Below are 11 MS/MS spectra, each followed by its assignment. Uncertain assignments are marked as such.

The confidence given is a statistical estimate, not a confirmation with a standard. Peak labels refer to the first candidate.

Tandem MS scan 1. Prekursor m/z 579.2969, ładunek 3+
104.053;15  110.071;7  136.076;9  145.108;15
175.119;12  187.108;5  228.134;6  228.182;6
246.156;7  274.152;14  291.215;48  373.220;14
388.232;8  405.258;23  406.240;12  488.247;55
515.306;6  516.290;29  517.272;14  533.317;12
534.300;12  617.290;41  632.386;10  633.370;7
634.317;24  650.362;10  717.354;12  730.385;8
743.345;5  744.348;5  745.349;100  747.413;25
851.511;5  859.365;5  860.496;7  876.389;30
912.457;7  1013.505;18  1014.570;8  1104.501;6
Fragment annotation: 104.05: imm. M; 145.11: tag ion; 228.13: internal VQ; 246.16: a1; 274.15: b1; 291.22: y1; 373.22: b2; 388.23: y2-NH3; 405.26: y2; 488.25: b3; 515.31: y3-H2O; 516.29: y3-NH3; 533.32: y3; 617.29: b4; 632.39: y4; 717.35: a5; 730.39: y5-NH3; 745.35: b5; 747.41: y5; 859.37: b6-NH3; 860.50: y6; 876.39: b6; 1104.50: b8
Shortlist:
* [iTRAQ4plex]-EVDEQMLN[Deamidated]VQNK[iTRAQ4plex] (fairly confident, 95%)
Modifications: an iTRAQ 4-plex tag on the N-terminus, deamidation on N8 and an iTRAQ 4-plex tag on K12
Monoisotopic mass: 1734.8702 Da
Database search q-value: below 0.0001

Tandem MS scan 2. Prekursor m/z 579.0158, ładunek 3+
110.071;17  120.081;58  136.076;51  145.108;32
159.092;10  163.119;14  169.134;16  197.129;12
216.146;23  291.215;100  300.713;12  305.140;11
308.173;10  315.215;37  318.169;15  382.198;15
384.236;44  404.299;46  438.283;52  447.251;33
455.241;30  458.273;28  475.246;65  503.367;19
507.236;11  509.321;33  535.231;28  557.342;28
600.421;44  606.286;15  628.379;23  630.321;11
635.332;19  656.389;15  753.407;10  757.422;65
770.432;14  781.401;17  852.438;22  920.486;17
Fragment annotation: 136.08: imm. Y; 145.11: tag ion; 169.13: internal PV-CO; 197.13: internal PV; 216.15: b1; 291.22: y1; 300.71: y4++; 404.30: y2; 458.27: b3; 503.37: y3; 557.34: b4; 600.42: y4; 628.38: b5; 757.42: b6; 920.49: b7
Shortlist:
* [iTRAQ4plex]-ALEVAEYLTPVLK[iTRAQ4plex] picked at isotope +1 (confident, 99%)
Modifications: an iTRAQ 4-plex tag on the N-terminus and an iTRAQ 4-plex tag on K13
Monoisotopic mass: 1733.0219 Da
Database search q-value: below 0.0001
Source protein: Ubiquitin-like-conjugating enzyme ATG3 (Atg3, Q9CPX6)

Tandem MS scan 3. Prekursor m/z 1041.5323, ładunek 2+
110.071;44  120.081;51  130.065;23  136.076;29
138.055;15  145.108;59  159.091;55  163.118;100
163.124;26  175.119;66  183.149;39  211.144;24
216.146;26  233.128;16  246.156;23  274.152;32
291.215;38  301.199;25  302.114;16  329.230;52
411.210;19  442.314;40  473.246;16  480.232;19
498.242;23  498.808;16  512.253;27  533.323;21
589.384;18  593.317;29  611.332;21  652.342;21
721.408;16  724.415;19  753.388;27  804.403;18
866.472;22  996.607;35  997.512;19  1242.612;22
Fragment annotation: 110.07: imm. H; 120.08: imm. F; 136.08: imm. Y; 145.11: tag ion; 175.12: y1; 216.15: b1; 329.23: b2; 442.31: b3; 589.38: b4; 804.40: y6
Shortlist:
* [iTRAQ4plex]-AIIFYHIC[Carbamidomethyl]DIELC[Carbamidomethyl]NR picked at isotope +1 (tentative, 60%)
* anything else (tentative, 40%)

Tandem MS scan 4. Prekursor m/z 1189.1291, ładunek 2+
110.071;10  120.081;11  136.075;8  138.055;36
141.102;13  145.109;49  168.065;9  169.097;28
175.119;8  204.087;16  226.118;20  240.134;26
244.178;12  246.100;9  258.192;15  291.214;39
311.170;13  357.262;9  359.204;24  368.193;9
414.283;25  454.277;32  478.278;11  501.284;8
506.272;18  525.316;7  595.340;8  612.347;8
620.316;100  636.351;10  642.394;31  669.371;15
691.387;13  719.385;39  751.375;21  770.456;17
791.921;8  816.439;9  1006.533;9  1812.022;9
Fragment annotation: 120.08: imm. F; 136.08: imm. Y; 145.11: tag ion; 258.19: b1; 291.21: y1; 357.26: b2; 414.28: b3; 454.28: y2; 525.32: y3; 612.35: y4; 642.39: b5; 669.37: y5; 770.46: b6; 816.44: y6
Shortlist:
* [iTRAQ4plex]-IVGLDQVTGMTETAFGSAYK[iTRAQ4plex] picked at isotope +1 (confident, 99%)
Modifications: an iTRAQ 4-plex tag on the N-terminus and an iTRAQ 4-plex tag on K20
Monoisotopic mass: 2375.2286 Da
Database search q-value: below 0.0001
Source protein: Myosin-10 (Myh10, Q61879)

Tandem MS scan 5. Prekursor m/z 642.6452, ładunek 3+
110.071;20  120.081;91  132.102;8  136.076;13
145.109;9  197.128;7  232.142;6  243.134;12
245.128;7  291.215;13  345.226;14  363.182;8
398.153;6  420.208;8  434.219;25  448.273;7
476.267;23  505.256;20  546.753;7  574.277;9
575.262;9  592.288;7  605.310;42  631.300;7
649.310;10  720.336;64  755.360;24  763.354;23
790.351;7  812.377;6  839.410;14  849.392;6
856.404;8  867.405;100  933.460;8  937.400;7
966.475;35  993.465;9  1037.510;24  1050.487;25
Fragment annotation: 110.07: imm. H; 120.08: imm. F; 132.10: y1; 145.11: tag ion; 232.14: b1; 243.13: y2-H2O; 245.13: internal PF; 363.18: b2; 398.15: y3; 434.22: b3; 505.26: b4; 574.28: b5-H2O; 592.29: b5; 631.30: b6-H2O; 649.31: b6; 755.36: y6; 763.35: b7; 856.40: y7; 933.46: b9; 993.47: y8; 1050.49: y9
Shortlist:
* [iTRAQ4plex]-SMAASGNLGHTPFLDEL and a sodium ion in place of a proton (+21.982 Da), position not fixed by the fragments (fairly confident, 90%)
Source protein: Cytochrome b-c1 complex subunit 2, mitochondrial (Uqcrc2, Q9DB77)

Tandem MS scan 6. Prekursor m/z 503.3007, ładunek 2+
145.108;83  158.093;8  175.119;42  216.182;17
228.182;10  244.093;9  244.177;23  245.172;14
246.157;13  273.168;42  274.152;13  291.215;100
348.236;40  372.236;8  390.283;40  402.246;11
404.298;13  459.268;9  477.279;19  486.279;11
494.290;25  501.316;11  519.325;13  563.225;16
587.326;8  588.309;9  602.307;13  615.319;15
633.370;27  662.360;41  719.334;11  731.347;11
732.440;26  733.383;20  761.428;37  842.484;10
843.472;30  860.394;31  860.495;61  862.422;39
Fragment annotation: 145.11: tag ion; 216.18: a1; 244.18: b1; 291.22: y1; 348.24: y2; 459.27: y3-H2O; 477.28: y3; 494.29: precursor-NH3++; 587.33: y4-H2O; 588.31: y4-NH3; 662.36: y5; 761.43: y6
Shortlist:
* [iTRAQ4plex]-VVGQEGK[iTRAQ4plex] picked at isotope +1 (fairly confident, 90%)
Modifications: an iTRAQ 4-plex tag on the N-terminus and an iTRAQ 4-plex tag on K7
Monoisotopic mass: 1003.5906 Da
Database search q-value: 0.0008

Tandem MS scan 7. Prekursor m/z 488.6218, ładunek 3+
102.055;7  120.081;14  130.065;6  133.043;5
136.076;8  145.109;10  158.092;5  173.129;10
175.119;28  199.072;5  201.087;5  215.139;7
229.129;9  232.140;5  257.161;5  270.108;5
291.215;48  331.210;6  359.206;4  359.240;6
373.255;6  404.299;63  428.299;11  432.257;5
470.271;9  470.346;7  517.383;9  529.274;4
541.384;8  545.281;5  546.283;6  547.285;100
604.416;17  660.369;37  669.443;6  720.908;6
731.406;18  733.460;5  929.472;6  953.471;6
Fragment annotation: 102.06: imm. E; 145.11: tag ion; 201.09: internal AE; 232.14: b1; 291.22: y1; 331.21: b2; 404.30: y2; 432.26: b3; 517.38: y3; 529.27: b4-H2O; 547.29: b4; 604.42: y4; 660.37: b5; 731.41: b6; 733.46: y5; 929.47: b8-H2O
Shortlist:
* [iTRAQ4plex]-SVTDIAESILK[iTRAQ4plex] (confident, 99%)
Modifications: an iTRAQ 4-plex tag on the N-terminus and an iTRAQ 4-plex tag on K11
Monoisotopic mass: 1462.8486 Da
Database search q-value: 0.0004
Source protein: L-lactate dehydrogenase (Ldhal6b, Q8BVP2)

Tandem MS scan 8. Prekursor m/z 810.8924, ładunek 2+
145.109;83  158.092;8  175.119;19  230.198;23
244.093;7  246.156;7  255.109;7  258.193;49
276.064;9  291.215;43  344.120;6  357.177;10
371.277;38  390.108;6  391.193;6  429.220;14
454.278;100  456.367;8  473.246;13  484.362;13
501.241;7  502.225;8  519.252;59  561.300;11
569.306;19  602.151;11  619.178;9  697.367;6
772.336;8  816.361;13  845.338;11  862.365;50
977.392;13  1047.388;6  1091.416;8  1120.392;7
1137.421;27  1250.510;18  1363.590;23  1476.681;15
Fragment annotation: 145.11: tag ion; 158.09: y1-NH3; 175.12: y1; 230.20: a1; 244.09: internal DQ; 258.19: b1; 276.06: internal C[Carbamidomethyl]D; 344.12: internal DNN; 371.28: b2; 390.11: internal C[Carbamidomethyl]DN; 391.19: y3; 456.37: a3; 484.36: b3; 501.24: y4-H2O; 502.23: y4-NH3; 519.25: y4; 845.34: y7-NH3; 862.37: y7; 977.39: y8; 1120.39: y9-NH3; 1137.42: y9; 1250.51: y10; 1363.59: y11
Shortlist:
* [iTRAQ4plex]-ILIC[Carbamidomethyl]DNNDQTS[Formyl]R (leaning, 65%)
* [iTRAQ4plex]-ILIC[Carbamidomethyl]DNNDQT[Formyl]SR (doubtful, 25%)
Source protein: CUB and zona pellucida-like domain-containing protein 1 (Cuzd1, P70412)

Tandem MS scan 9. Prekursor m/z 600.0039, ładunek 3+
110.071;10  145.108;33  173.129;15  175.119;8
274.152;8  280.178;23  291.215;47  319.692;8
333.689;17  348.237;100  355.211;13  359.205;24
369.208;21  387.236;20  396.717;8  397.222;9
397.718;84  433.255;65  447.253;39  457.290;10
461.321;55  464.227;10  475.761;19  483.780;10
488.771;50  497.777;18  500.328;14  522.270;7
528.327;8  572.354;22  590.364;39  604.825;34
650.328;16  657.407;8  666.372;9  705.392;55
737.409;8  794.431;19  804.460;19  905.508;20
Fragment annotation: 110.07: imm. H; 145.11: tag ion; 175.12: y1; 657.41: b6
Shortlist:
* [iTRAQ4plex]-LGGTIAAINSVHQNTR picked at isotope +2 (tentative, 50%)
* [iTRAQ4plex]-ENRSLFTDVVAEK[iTRAQ4plex] picked at isotope +2 (doubtful, 5%)
* anything else (tentative, 45%)

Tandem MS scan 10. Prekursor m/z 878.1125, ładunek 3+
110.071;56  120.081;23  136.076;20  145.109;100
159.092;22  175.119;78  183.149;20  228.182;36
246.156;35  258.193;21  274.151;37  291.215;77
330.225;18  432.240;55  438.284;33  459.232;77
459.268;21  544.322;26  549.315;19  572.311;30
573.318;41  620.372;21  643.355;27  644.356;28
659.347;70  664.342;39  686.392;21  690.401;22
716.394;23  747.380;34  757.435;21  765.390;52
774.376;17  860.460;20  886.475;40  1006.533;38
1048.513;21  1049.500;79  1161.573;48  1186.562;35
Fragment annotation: 110.07: imm. H; 120.08: imm. F; 145.11: tag ion; 175.12: y1; 258.19: b1; 549.32: b4; 659.35: y7; 664.34: b5; 747.38: b6-H2O; 765.39: b6; 774.38: y8; 860.46: b7-H2O; 1006.53: b8; 1049.50: y11; 1186.56: y12
Shortlist:
* [iTRAQ4plex]-LSFGDTLQVQNVHGAFN[Deamidated]ALGGADR (fairly confident, 90%)
Modifications: an iTRAQ 4-plex tag on the N-terminus and deamidation on N17
Monoisotopic mass: 2631.3163 Da
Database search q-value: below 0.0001
Source protein: Endoplasmic reticulum-Golgi intermediate compartment protein 1 (Ergic1, Q9DC16)

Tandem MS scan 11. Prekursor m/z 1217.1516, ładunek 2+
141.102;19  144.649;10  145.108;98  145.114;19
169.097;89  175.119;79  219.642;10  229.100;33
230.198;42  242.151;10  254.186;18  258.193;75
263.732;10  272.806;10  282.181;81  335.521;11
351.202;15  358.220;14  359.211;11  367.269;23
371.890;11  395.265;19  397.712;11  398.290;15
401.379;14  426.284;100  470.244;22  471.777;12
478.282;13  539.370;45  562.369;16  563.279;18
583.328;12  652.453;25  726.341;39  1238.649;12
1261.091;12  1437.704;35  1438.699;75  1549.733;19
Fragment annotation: 145.11: tag ion; 175.12: y1; 230.20: a1; 258.19: b1; 282.18: internal PAL; 395.27: internal PALL; 398.29: a3; 426.28: b3; 470.24: internal QPML; 539.37: b4; 563.28: y5; 583.33: internal PMLQL; 652.45: b5; 726.34: y6; 1437.70: y12; 1438.70: y12 M+1
Shortlist:
* [iTRAQ4plex]-IPALLNTQPMLQLEYTATDR picked at isotope +1 (fairly confident, 85%)
* anything else (doubtful, 15%)
Modifications: an iTRAQ 4-plex tag on the N-terminus
Monoisotopic mass: 2431.2903 Da
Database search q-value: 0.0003
Source protein: Fatty acid synthase (Fasn, P19096)

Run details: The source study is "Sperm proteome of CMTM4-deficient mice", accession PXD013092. Organism(s): Mus musculus. Digested with trypsin. The mass spectrometer was Q Exactive.